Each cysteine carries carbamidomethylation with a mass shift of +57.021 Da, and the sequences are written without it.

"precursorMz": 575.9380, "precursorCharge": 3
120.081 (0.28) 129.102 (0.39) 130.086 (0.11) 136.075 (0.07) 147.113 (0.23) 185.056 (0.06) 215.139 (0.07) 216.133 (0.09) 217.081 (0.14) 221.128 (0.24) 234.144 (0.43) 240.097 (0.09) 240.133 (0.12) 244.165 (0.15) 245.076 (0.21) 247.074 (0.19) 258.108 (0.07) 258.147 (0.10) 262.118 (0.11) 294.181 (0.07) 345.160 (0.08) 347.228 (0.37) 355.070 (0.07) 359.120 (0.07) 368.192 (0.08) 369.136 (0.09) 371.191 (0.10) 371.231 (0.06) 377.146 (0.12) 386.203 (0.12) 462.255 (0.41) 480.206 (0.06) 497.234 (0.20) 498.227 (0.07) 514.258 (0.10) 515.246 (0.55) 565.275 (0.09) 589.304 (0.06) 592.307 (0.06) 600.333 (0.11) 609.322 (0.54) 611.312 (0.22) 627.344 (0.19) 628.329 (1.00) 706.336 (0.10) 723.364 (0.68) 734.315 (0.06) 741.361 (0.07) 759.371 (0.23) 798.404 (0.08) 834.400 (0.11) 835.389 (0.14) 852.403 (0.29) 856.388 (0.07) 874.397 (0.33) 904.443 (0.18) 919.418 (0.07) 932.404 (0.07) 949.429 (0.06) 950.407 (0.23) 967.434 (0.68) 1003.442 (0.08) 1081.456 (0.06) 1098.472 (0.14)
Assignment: KQ(deam)QELMDENFDLSK (likely, 65%); or KQQ(deam)ELMDENFDLSK (long shot, 35%)
The site of the modification is ambiguous.
Protein match: Calcium-binding and coiled-coil domain-containing protein 2 (CALCOCO2, Q13137); Position in protein: 299-312; Protein's organism: Homo sapiens
Interpreted peaks (top candidate): [(147.11, "y1+"), (234.14, "y2+"), (347.23, "y3+"), (462.26, "y4+"), (609.32, "y5+"), (723.36, "y6+"), (852.40, "y7+"), (967.43, "y8+"), (1098.47, "y9+"), (258.15, "b2+"), (386.20, "b3+"), (515.25, "b4+"), (628.33, "b5+"), (759.37, "b6+"), (874.40, "b7+"), (1003.44, "b8+"), (129.10, "y1-H2O+"), (130.09, "y1-NH3+"), (216.13, "y2-H2O+"), (706.34, "y6-NH3+"), (834.40, "y7-H2O+"), (835.39, "y7-NH3+"), (949.43, "y8-H2O+"), (950.41, "y8-NH3+"), (1081.46, "y9-NH3+"), (240.13, "b2-H2O+"), (368.19, "b3-H2O+"), (497.23, "b4-H2O+"), (741.36, "b6-H2O+"), (856.39, "b7-H2O+"), (600.33, "a5+"), (217.08, "int(DE-CO)"), (245.08, "int(DE)"), (247.07, "int(MD)"), (258.11, "int(Q(deam)Q)"), (262.12, "int(NF)"), (359.12, "int(DEN)"), (371.19, "int(QEL)"), (377.15, "int(NFD)"), (120.08, "F immonium")]

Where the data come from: Organism of origin: Homo sapiens. Digestion enzyme: trypsin. Fragmented using HCD.